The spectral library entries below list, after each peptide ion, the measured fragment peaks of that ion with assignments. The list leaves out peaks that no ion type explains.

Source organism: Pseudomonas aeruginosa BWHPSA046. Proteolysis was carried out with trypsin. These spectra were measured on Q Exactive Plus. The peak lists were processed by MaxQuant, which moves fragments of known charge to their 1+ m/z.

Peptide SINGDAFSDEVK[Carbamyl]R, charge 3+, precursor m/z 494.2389
776.385(24%) (y_6),
759.362(14%) (y_6-NH3),
689.359(18%) (y_5),
672.327(5%) (y_5-NH3),
574.329(14%) (y_4),
487.218(6%) (b_5),
445.290(15%) (y_3),
428.260(6%) (y_3-NH3),
358.136(9%) (internal NGDA),
346.221(12%) (y_2),
287.100(18%) (internal NGD),
201.123(19%) (b_2),
175.119(44%) (y_1),
173.128(82%) (a_2),
120.081(100%) (immonium F)
Posterior probability: 90%

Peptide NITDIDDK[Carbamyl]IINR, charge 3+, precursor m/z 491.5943
1012.538(5%) (y_8-NH3),
916.493(5%) (y_7),
899.460(17%) (y_7-NH3),
787.352(4%) (b_7),
784.432(9%) (y_6-NH3),
686.434(4%) (y_5),
669.405(8%) (y_5-NH3),
557.290(9%) (b_5),
529.301(2%) (a_5),
515.330(66%) (y_4),
444.210(13%) (b_4),
427.186(4%) (b_4-NH3),
402.246(100%) (y_3),
385.220(4%) (y_3-NH3),
344.146(3%) (internal DID),
330.167(4%) (internal ITD),
312.156(2%) (b_3-NH3),
289.162(29%) (y_2),
272.136(7%) (y_2-NH3),
258.169(3%) (y_4²⁺),
229.119(4%) (internal DI),
228.134(21%) (b_2),
217.082(14%) (internal TD),
201.124(9%) (internal DI-CO),
200.140(70%) (a_2),
189.087(5%) (internal TD-CO),
175.119(17%) (y_1),
158.093(2%) (y_1-NH3)
Posterior probability: 90%

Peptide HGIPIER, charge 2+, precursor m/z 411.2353
821.464(71%) (p),
684.403(57%) (y_6),
627.381(10%) (y_5),
514.299(45%) (y_4),
497.275(5%) (y_4-NH3),
308.172(13%) (b_3),
304.162(5%) (y_2),
290.162(15%) (b_3-H2O),
195.088(49%) (b_2),
175.119(29%) (y_1),
167.094(4%) (a_2),
158.093(7%) (y_1-NH3),
110.072(100%) (immonium H),
102.056(12%) (immonium E),
86.097(70%) (immonium L/I),
84.045(12%) (immonium E-H2O),
70.066(57%) (immonium P)
Posterior probability: 98%